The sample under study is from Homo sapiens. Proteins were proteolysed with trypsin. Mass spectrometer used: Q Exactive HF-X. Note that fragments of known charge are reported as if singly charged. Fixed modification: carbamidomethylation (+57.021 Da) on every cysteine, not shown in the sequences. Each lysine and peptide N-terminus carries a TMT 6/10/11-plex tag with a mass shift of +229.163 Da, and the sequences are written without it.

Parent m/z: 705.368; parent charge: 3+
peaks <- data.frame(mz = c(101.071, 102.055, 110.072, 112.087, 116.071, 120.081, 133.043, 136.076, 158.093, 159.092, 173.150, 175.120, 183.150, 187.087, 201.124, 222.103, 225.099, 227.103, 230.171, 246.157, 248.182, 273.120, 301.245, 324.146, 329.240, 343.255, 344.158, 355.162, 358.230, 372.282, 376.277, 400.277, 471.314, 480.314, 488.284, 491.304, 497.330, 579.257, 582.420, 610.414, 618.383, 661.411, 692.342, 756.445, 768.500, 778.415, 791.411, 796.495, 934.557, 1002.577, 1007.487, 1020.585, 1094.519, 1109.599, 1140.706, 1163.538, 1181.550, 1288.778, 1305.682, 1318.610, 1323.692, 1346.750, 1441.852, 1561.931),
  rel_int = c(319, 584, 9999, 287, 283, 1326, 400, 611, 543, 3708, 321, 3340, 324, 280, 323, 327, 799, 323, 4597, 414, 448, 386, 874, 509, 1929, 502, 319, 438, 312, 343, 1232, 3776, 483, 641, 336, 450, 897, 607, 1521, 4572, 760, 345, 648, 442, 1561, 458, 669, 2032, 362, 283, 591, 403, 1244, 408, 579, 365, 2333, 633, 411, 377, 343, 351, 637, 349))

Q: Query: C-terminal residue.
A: Arginine, symbol R.

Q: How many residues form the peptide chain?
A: The peptide has 17 residues.

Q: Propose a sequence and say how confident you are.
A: VAPLWHSSSEVISMADR 0.99

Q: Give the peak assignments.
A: 102.055 imm(E); 110.072 imm(H); 112.087 imm(R-NH3); 158.093 y1-NH3; 159.092 imm(W); 175.120 y1; 201.124 internal IS; 225.099 internal HS; 230.171 cleaved tag; 273.120 y2-NH3; 301.245 a1; 324.146 internal WH; 329.240 b1; 344.158 y3-NH3; 372.282 a2; 400.277 b2; 497.330 b3; 579.257 y5; 582.420 a4; 610.414 b4; 692.342 y6; 768.500 a5; 791.411 y7; 796.495 b5; 1002.577 b7-H2O; 1007.487 y9; 1020.585 b7; 1094.519 y10; 1163.538 y11-H2O; 1181.550 y11; 1305.682 b10-H2O; 1318.610 y12; 1323.692 b10